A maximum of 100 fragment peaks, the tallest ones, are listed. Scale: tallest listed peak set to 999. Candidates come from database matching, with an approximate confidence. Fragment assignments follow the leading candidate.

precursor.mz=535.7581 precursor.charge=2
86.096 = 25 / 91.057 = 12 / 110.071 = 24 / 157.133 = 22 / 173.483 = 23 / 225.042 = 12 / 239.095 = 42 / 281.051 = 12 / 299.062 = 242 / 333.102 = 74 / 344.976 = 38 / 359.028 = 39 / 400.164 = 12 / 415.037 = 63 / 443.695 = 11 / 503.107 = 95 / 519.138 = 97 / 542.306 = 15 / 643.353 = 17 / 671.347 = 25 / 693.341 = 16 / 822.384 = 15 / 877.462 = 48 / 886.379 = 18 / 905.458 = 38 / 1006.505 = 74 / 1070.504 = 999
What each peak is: y3 +PHM(+15.99) at 400.164; y7 at 886.379; y7++ at 443.695; b5 at 542.306; b6 +E at 671.347; b8 +PH at 905.458; y7-CH4SO at 822.384; a2 at 157.133; a6 at 643.353; a8 at 877.462; parent at 1070.504; imm(L/I) at 86.096; imm(H) at 110.071
Candidates, best first:
- ALNSREPHM(+15.99) | 90%
Formula: C43H71N15O15S
Calculated mass: 1069.4975 Da
Intensity explained: 60%
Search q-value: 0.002
Source protein: WD repeat-containing protein 43 (WDR43, Q15061)
Protein's organism: Homo sapiens

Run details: The sample comes from Homo sapiens. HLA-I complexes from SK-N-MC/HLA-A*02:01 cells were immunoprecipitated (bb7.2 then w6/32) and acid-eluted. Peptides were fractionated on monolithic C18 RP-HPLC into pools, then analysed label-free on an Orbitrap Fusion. The sample: run type: fraction series; strain: SK-N-MC expressing HLA-A*02:01; material: cells; health: Ewing sarcoma; treatment: untreated; extract: HLA class I peptides (bb7.2 immunoprecipitation); fraction: 2. Digestion enzyme: none used. Source instrument: Orbitrap Fusion.